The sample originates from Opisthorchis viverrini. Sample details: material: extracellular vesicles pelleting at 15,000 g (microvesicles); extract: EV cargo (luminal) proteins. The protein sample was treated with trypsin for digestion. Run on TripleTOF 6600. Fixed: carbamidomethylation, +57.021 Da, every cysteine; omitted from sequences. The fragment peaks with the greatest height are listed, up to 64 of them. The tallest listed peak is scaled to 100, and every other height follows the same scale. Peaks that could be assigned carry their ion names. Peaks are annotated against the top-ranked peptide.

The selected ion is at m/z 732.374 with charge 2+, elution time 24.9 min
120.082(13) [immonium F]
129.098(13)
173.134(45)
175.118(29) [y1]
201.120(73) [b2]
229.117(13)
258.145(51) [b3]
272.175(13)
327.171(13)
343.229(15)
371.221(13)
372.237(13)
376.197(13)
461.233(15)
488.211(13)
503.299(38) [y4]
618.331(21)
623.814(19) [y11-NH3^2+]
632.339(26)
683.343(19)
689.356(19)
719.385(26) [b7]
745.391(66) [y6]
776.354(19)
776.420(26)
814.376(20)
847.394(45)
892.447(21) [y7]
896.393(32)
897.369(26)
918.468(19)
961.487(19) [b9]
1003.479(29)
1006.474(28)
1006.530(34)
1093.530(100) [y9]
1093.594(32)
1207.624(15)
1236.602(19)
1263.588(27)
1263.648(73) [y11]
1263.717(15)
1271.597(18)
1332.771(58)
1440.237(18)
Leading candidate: SIGLSNFNQSQIR (very likely)
PTMs: none; Formula: C62H102N20O21; Cleavages seen: 7 of 12; Residues the ladder does not order: S1-I2, S5-N6, N8-Q9, S10-I12